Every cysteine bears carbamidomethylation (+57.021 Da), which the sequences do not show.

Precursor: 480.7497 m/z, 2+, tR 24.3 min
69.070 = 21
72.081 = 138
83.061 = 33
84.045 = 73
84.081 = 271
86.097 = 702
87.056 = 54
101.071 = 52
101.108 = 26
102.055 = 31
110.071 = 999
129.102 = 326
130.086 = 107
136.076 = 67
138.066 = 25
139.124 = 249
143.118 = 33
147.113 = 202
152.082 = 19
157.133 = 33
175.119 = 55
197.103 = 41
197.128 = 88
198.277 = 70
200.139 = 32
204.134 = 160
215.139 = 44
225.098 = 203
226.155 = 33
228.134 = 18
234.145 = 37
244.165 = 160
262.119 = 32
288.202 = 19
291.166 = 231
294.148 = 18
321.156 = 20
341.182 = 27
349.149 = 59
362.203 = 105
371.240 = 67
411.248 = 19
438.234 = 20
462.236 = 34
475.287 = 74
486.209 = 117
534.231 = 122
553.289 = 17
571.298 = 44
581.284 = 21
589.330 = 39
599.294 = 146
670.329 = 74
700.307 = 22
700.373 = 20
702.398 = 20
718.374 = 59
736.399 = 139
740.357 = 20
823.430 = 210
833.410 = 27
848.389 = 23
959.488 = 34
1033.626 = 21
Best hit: HSFNLASGK
How sure: 99%
Mods: none
Theoretical neutral mass: 959.4825 Da
Mass error: +2.5 ppm
Matched intensity: 71%
Protein match: Isocitrate dehydrogenase [NAD] subunit, mitochondrial (A0A3Q0KCX7)
Location: 298-306
Precursor neutral mass: 959.485 Da
Stretches of unproven order: none
Annotated peaks:
69.070 = 21 = none
72.081 = 138 = none
83.061 = 33 = none
84.045 = 73 = none
84.081 = 271 = imm K-NH3
86.097 = 702 = imm L/I
87.056 = 54 = imm N
101.071 = 52 = none
101.108 = 26 = imm K
102.055 = 31 = none
110.071 = 999 = imm H
129.102 = 326 = y1-H2O
130.086 = 107 = y1-NH3
136.076 = 67 = none
138.066 = 25 = none
139.124 = 249 = none
143.118 = 33 = none
147.113 = 202 = y1
152.082 = 19 = none
157.133 = 33 = none
175.119 = 55 = none
197.103 = 41 = a2
197.128 = 88 = none
198.277 = 70 = none
200.139 = 32 = internal NL-CO
204.134 = 160 = y2
215.139 = 44 = none
225.098 = 203 = b2
226.155 = 33 = none
228.134 = 18 = internal NL
234.145 = 37 = none
244.165 = 160 = none
262.119 = 32 = internal FN
288.202 = 19 = none
291.166 = 231 = y3
294.148 = 18 = none
321.156 = 20 = none
341.182 = 27 = none
349.149 = 59 = internal SFN
362.203 = 105 = y4
371.240 = 67 = none
411.248 = 19 = none
438.234 = 20 = none
462.236 = 34 = internal SFNL
475.287 = 74 = y5
486.209 = 117 = b4
534.231 = 122 = none
553.289 = 17 = none
571.298 = 44 = a5
581.284 = 21 = b5-H2O
589.330 = 39 = y6
599.294 = 146 = b5
670.329 = 74 = b6
700.307 = 22 = none
700.373 = 20 = none
702.398 = 20 = none
718.374 = 59 = none
736.399 = 139 = y7
740.357 = 20 = none
823.430 = 210 = y8
833.410 = 27 = none
848.389 = 23 = none
959.488 = 34 = none
1033.626 = 21 = none

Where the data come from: Sample from Schistosoma mansoni. Conditions of this sample: material: esophageal fragment; time: adult, 45 days after mouse infection. Protein digestion was performed with trypsin.